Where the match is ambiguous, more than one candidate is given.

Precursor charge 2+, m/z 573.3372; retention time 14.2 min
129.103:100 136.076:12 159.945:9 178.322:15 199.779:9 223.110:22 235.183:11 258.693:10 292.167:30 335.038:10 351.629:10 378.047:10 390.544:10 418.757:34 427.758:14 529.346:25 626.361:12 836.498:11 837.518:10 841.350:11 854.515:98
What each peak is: Y immonium at 136.08, b2 at 292.17, y7^2+ at 427.76, y7 at 854.52
Leading candidate: KYGLKIHMR, 0.60

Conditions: Source species: Homo sapiens. Experimental condition: strain: HepG2; material: cell lysate; extract: biotinylated RNA probe streptavidin pull-down; fraction: gel band 09. Cleavage enzyme: trypsin. Data acquired on Orbitrap Fusion Lumos.